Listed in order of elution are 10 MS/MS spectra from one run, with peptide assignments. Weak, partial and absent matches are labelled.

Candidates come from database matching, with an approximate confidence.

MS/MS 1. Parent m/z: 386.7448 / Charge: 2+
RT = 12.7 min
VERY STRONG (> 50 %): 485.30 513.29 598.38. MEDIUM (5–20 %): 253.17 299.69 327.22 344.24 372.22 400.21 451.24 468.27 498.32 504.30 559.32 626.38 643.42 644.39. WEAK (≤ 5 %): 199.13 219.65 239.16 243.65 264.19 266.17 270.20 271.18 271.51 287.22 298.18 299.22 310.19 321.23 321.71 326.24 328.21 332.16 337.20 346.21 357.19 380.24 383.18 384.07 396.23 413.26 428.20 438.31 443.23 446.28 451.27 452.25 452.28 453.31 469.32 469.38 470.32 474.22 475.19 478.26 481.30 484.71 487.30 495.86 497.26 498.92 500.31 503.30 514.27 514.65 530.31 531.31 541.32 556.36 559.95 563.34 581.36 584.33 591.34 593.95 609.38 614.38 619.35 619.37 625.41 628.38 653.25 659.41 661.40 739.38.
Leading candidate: no reliable match

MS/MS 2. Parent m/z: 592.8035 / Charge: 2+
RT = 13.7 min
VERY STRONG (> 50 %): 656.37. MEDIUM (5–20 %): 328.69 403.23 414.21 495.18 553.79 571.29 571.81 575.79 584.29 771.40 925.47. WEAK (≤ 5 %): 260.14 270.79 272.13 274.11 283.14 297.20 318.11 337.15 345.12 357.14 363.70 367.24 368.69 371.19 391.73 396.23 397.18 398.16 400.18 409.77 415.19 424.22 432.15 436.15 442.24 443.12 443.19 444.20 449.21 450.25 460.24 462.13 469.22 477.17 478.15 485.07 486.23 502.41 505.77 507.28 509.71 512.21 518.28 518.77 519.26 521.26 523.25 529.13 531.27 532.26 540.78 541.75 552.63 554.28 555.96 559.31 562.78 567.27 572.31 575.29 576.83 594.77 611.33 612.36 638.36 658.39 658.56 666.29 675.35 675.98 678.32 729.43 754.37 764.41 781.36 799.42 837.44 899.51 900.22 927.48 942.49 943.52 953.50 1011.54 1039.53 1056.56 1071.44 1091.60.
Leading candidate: unknown

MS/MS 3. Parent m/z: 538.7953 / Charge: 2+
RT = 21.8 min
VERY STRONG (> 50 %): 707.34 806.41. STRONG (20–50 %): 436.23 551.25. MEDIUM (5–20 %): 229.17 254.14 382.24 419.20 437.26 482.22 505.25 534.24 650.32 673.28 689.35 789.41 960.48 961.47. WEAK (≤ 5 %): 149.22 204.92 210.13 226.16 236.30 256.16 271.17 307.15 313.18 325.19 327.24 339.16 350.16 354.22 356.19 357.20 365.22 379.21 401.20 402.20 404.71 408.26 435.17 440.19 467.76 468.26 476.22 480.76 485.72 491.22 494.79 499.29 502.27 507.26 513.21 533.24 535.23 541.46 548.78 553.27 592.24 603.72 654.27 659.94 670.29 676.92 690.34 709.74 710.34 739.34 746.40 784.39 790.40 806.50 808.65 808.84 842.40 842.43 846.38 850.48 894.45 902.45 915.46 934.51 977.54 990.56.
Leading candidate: not identified

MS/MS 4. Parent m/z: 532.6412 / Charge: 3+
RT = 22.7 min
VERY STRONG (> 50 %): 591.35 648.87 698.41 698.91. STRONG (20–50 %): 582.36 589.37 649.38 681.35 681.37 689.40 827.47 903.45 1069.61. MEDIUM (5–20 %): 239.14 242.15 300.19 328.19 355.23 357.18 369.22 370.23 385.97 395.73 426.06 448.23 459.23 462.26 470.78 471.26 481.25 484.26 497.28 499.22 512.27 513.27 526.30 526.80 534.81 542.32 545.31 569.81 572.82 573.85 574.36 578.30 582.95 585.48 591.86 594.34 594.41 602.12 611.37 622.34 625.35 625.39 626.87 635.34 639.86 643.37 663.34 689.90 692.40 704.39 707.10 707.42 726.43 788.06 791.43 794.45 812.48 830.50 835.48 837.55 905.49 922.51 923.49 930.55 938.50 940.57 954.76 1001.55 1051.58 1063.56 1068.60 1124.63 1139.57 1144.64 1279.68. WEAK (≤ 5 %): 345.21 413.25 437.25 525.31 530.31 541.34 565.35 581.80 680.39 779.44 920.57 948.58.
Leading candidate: SLVDLQLTHNKISK, 0.99
Elemental formula: C70H122N20O22; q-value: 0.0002
Annotated peaks: 698.91 is y12(2+) isotope; 698.41 is y12(2+); 591.35 is y10(2+); 648.87 is y11(2+); 827.47 is y7; 689.40 is y12-18(2+); 582.36 is y10-18(2+); 589.37 is y5; 470.78 is y8(2+); 357.18 is internal DLQ; 940.57 is y8; 726.43 is y6; 625.35 is b11(2+); 639.86 is y11-18(2+); 526.30 is y9-17(2+); 689.90 is y12-17(2+); 534.81 is y9(2+); 328.19 is internal LVD; 1051.58 is y9-17; 1279.68 is y11-17; 300.19 is b3; 1068.60 is y9

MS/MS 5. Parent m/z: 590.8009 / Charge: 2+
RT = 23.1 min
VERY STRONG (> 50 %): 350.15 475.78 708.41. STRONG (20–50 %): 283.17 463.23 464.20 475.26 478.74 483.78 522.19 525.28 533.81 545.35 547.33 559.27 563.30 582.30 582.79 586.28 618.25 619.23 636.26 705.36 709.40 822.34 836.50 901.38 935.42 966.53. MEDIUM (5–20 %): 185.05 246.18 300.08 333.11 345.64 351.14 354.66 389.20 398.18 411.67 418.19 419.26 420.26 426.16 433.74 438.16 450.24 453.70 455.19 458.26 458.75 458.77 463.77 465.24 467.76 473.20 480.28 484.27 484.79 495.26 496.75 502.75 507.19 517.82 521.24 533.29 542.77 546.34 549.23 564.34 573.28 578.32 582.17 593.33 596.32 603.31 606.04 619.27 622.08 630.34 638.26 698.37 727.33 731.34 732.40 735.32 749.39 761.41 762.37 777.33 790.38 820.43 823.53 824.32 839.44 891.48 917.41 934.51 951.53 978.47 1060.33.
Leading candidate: unassigned

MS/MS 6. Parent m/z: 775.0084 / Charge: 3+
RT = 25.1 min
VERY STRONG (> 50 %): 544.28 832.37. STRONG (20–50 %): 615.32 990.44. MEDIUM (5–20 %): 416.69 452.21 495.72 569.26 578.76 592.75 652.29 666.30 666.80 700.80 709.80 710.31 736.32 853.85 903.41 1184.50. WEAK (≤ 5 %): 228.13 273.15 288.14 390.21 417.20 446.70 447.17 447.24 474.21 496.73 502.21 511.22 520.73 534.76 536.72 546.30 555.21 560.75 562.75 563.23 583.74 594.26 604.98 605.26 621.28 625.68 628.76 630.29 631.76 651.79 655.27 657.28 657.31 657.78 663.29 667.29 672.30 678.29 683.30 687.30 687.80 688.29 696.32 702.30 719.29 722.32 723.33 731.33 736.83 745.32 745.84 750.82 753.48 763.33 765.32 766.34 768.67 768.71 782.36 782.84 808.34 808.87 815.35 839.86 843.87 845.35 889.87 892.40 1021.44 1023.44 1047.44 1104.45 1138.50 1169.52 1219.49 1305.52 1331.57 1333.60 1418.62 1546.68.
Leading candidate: AEAGC[Carbamidomethyl]GASKASTISEEDYFSSR, 0.60
Annotated peaks: 832.37 is b9; 990.44 is b11; 903.41 is b10; 495.72 is b11(2+); 452.21 is b10(2+); 416.69 is b9(2+); 702.30 is y12-17(2+); 1333.60 is y11; 555.21 is internal EDYF; 766.34 is b16-18(2+); 815.35 is b9-17
Likely interfering peptide: INNC[Carbamidomethyl]KFDEYFSAGC[Carbamidomethyl]APGSQR, charge 3, m/z 774.34; its peaks: 390.21 is y3; 447.24 is y4; 892.40 is b7; 1418.62 is b11; 1546.68 is b13

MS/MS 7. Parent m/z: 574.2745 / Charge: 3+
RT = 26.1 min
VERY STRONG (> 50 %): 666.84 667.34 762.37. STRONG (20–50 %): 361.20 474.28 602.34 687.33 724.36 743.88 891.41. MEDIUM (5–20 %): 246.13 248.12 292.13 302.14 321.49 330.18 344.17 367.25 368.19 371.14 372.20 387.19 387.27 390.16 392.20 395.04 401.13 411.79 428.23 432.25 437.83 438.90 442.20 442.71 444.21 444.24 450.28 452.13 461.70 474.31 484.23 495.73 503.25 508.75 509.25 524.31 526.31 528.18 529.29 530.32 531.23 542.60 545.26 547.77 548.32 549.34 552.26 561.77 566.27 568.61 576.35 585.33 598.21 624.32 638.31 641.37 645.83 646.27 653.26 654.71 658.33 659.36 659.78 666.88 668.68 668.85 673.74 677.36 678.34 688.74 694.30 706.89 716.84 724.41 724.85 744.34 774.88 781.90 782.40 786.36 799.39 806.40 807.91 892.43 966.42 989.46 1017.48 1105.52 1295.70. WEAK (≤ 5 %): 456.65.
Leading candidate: C[Carbamidomethyl]IDPIRC[Carbamidomethyl]EEPYLR, 0.98
Elemental formula: C73H117N21O23S2; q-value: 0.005
Annotated peaks: 667.34 is y10(2+) isotope; 666.84 is y10(2+); 548.32 is y4; 677.36 is y5; 367.25 is internal PIR; 561.77 is y8(2+); 806.40 is y6; 658.33 is y10-17(2+); 503.25 is internal EPYL; 390.16 is internal EPY; 371.14 is b3-18

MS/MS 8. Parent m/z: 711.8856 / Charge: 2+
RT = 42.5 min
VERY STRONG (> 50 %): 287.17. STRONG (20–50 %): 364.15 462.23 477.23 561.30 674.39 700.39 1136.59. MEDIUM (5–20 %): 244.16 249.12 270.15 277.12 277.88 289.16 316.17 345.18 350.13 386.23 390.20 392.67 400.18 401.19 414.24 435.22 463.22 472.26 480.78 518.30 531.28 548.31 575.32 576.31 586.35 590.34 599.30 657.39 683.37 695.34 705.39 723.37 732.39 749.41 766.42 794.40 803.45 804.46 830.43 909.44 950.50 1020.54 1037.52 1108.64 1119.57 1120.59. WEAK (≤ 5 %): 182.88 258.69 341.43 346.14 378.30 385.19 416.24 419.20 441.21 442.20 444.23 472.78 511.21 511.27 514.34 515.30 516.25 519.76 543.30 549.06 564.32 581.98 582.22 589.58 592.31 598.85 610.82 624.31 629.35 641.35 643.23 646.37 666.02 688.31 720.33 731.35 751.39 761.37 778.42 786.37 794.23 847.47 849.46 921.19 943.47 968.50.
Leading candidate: no reliable match

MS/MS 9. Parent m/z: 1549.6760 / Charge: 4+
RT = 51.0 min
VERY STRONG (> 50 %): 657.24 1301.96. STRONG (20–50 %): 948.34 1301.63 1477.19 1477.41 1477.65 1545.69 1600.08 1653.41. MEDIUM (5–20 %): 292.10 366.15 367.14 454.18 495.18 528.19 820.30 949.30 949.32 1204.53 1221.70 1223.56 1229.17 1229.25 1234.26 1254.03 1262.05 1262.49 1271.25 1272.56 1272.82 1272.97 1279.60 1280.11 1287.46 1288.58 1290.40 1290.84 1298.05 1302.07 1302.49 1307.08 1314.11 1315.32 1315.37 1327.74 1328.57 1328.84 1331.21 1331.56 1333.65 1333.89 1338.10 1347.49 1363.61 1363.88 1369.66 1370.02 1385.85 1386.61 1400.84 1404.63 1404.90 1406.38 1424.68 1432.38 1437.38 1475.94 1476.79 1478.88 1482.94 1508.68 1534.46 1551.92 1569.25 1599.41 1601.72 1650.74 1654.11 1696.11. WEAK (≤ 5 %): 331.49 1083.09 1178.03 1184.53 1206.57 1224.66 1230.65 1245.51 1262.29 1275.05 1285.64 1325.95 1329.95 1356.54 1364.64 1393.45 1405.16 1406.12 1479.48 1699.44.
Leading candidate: none found

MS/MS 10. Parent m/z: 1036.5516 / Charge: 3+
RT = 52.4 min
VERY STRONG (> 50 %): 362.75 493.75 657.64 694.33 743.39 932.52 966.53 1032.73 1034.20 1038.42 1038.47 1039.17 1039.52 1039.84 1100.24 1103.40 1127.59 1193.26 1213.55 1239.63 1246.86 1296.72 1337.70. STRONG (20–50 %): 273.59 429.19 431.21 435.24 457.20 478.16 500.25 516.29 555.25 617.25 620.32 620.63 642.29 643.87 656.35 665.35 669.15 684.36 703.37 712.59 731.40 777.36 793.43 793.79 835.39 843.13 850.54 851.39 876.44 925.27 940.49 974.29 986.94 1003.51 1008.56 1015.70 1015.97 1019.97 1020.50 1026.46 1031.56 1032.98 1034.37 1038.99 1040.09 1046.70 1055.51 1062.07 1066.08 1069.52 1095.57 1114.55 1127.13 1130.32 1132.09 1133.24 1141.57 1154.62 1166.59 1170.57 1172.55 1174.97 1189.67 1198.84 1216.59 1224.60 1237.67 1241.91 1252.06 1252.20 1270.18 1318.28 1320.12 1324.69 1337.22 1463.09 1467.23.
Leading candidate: [Gln->pyro-Glu]-QTFGEAIKQPGVVFIAAKFDGILGMAYPR, 0.90
Elemental formula: C146H223N35O38S; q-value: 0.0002
Annotated peaks: 694.33 is y6; 1239.63 is b12; 1337.70 is y25-17(2+); 493.75 is b9(2+); 743.39 is b14(2+); 435.24 is y3; 1189.67 is y22(2+); 617.25 is b6; 1237.67 is y23-17(2+); 684.36 is y12(2+); 1008.56 is b19(2+); 1337.22 is b26(2+); 620.32 is b12(2+); 1066.08 is b20(2+)

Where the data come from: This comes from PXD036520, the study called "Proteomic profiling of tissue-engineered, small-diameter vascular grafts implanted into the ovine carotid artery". The biological source of the sample is Ovis aries. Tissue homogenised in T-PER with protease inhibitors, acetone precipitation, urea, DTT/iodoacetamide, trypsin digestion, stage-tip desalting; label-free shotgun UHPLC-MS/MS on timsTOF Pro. Digest: trypsin. What were the spectra measured on? timsTOF Pro.